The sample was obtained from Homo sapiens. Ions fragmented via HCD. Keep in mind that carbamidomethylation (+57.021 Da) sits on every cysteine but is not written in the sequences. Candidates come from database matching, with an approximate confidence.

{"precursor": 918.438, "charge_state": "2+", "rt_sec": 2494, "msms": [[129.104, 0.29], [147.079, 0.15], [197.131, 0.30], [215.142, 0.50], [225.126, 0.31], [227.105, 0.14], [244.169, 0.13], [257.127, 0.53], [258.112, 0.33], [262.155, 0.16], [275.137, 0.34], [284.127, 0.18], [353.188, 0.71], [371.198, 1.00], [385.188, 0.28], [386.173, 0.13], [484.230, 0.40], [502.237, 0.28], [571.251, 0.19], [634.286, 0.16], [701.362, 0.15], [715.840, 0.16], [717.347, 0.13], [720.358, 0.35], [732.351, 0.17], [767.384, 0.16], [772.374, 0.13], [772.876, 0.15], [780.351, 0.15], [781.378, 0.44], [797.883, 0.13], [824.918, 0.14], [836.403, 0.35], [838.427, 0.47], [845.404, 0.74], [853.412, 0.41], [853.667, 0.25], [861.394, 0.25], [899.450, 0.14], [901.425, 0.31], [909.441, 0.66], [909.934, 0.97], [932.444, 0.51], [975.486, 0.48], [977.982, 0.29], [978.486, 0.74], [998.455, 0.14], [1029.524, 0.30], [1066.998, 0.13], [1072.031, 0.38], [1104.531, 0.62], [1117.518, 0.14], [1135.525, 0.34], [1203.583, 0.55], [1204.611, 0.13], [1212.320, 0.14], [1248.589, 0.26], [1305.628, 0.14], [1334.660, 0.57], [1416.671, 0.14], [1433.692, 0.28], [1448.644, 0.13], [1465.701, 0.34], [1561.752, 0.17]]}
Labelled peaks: [(147.079, "y1 +Q"), (275.137, "y2 +Q"), (701.362, "y6"), (838.427, "y7 +H"), (975.486, "y8 +H"), (1104.531, "y9 +E"), (1203.583, "y10 +V"), (1334.660, "y11 +M"), (1465.701, "y12 +M"), (371.198, "b3 +ELQ"), (502.237, "b4 +M"), (732.351, "b6 +MV"), (861.394, "b7 +E"), (998.455, "b8 +H"), (1135.525, "b9 +H"), (1248.589, "b10 +L"), (1305.628, "b11 +G"), (1433.692, "b12 +Q"), (717.347, "b12²⁺"), (1561.752, "b13 +Q"), (781.378, "b13²⁺"), (845.404, "b14²⁺ +Q"), (257.127, "y2-H2O"), (258.112, "y2-NH3"), (385.188, "y3-H2O"), (386.173, "y3-NH3"), (571.251, "y5-NH3"), (1448.644, "y12-NH3"), (225.126, "b2-H2O"), (353.188, "b3-H2O"), (484.230, "b4-H2O"), (1117.518, "b9-H2O"), (1416.671, "b12-NH3"), (772.374, "b13-H2O²⁺"), (772.876, "b13-NH3²⁺"), (836.403, "b14-H2O²⁺"), (215.142, "a2"), (909.441, "parent-H2O²⁺"), (909.934, "parent-NH3²⁺")]
Rank 1: ELQMMVEHHLGQQQQ, 99%
Modified residues: none
Formula: C76H122N24O25S2
Calculated monoisotopic mass: 1834.8454 Da
Intensity explained: 70%
Cleavages seen: 12 of 14
Species: Homo sapiens